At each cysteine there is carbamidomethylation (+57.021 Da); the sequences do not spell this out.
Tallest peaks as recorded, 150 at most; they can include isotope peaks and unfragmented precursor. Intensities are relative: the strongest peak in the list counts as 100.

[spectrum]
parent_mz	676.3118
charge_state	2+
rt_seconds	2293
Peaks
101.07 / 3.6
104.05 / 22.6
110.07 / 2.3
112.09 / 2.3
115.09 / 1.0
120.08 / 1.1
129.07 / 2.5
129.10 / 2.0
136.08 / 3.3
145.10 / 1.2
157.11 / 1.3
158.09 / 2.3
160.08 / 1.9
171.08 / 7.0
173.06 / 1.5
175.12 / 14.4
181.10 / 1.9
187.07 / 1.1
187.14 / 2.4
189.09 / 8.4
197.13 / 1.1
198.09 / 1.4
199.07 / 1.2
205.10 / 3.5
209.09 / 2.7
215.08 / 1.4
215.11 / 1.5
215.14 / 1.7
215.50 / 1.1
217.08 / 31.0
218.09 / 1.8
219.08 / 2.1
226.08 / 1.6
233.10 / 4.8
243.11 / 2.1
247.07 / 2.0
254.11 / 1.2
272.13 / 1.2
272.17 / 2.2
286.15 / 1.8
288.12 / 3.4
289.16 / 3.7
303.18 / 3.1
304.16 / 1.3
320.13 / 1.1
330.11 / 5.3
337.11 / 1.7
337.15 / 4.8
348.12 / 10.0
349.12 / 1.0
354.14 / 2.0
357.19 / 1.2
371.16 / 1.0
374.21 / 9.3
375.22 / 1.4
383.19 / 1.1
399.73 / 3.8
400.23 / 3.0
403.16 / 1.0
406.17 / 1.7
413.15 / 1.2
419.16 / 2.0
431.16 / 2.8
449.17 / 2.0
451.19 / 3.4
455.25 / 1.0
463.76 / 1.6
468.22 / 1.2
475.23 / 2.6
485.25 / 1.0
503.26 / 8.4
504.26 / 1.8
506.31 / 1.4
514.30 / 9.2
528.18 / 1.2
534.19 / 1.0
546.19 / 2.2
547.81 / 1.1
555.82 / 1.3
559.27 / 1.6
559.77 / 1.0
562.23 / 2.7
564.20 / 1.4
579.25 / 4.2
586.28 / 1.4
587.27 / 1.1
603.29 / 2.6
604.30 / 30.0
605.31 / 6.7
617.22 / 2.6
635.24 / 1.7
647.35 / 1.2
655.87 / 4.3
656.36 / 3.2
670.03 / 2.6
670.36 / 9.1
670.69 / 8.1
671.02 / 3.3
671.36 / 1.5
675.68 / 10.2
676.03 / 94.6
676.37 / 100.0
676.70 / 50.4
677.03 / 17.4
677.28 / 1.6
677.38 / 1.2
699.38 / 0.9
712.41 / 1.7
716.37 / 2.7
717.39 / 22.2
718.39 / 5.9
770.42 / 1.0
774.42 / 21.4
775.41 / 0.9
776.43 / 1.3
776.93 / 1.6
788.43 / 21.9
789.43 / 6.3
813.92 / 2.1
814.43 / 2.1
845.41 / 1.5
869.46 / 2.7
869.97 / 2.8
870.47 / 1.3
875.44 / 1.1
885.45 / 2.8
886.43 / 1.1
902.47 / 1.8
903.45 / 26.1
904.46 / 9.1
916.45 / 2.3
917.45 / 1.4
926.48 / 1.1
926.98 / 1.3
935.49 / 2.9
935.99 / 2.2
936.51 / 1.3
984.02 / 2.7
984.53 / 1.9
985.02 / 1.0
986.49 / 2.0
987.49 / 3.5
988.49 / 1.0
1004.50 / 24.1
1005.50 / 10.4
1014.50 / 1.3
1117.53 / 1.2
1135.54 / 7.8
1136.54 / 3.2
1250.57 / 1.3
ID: TDMTDALTEAQR
Chance of being right: 0.99
Bonds covered: 11 of 11
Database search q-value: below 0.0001
Residues whose order the peaks leave open: none
Labelled peaks: 217.08 = b2; 604.30 = y5; 903.45 = y8; 1004.50 = y9; 104.05 = immonium M; 717.39 = y6; 788.43 = y7; 175.12 = y1; 1005.50 = y9 M+1; 348.12 = b3; 374.21 = y3; 904.46 = y8 M+1; 503.26 = y4; 189.09 = a2; 1135.54 = y10; 605.31 = y5 M+1; 789.43 = y7 M+1; 718.39 = y6 M+1; 330.11 = b3-H2O; 233.10 = int(MT); 101.07 = immonium Q; 205.10 = int(MT-CO); 288.12 = int(TDA); 1136.54 = y10 M+1; 303.18 = y2; 431.16 = b4-H2O; 885.45 = y8-H2O; 187.14 = int(LT-CO); 112.09 = immonium R-NH3; 158.09 = y1-NH3; 546.19 = b5-H2O; 219.08 = int(DM-CO); 247.07 = int(DM); 419.16 = int(MTDA); 986.49 = y9-H2O; 449.17 = b4; 218.09 = b2 M+1; 286.15 = y2-NH3; 504.26 = y4 M+1; 635.24 = b6; 215.14 = int(LT); 559.27 = y10-H2O++; 375.22 = y3 M+1; 215.08 = int(MT-H2O); 564.20 = b5; 1250.57 = y11; 157.11 = y1-H2O; 357.19 = y3-NH3; 199.07 = b2-H2O; 1117.53 = y10-H2O; 197.13 = int(LT-H2O); 587.27 = y5-NH3; 886.43 = y8-NH3; 187.07 = int(DA); 320.13 = a3; 559.77 = y10-H2O++ M+1; 485.25 = y4-H2O; 770.42 = y7-H2O; 349.12 = b3 M+1; 699.38 = y6-H2O

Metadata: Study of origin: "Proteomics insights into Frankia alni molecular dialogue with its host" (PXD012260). The specimen is from Frankia alni ACN14a. Experimental condition: strain: ACN14a. Digestion enzyme: trypsin. The instrument in this experiment was Q Exactive.